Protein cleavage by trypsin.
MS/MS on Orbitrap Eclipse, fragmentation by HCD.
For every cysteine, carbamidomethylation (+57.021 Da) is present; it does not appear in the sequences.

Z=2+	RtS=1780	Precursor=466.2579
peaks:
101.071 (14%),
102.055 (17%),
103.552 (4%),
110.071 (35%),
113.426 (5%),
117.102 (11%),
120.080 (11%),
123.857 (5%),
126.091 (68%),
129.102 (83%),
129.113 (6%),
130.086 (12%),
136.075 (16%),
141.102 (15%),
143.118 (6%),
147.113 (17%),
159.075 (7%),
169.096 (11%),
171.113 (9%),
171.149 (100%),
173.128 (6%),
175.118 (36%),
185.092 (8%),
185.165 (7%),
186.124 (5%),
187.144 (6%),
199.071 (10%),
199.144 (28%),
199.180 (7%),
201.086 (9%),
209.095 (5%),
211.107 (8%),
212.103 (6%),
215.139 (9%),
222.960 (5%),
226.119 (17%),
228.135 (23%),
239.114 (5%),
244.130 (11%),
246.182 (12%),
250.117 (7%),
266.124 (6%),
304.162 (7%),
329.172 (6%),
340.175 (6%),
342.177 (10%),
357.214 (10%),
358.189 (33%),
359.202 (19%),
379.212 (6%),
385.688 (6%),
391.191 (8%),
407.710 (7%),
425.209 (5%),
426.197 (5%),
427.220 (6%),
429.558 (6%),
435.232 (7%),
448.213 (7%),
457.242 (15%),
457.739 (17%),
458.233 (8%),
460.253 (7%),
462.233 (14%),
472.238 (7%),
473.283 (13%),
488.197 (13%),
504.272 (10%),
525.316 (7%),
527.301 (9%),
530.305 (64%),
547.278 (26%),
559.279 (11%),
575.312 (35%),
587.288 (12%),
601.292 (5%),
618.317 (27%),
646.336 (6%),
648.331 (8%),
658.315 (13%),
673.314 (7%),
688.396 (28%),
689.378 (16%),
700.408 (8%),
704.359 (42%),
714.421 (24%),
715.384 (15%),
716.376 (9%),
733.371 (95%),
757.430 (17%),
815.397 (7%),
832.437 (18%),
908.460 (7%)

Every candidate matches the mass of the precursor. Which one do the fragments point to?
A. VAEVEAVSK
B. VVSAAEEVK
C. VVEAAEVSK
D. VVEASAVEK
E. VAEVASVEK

B - VVSAAEEVK. Compare the matched b and y ions: 3 for A, 9 for B, 4 for C, 4 for D and 3 for E.

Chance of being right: 0.99
Fragment matches:
  102.06 imm E
  129.10 y1-H2O
  130.09 y1-NH3
  147.11 y1
  171.15 a2
  199.14 b2
  246.18 y2
  357.21 b4
  358.19 y7-H2O^2+
  457.74 prec-NH3^2+
  504.27 y4
  575.31 y5
  646.34 y6
  733.37 y7
  832.44 y8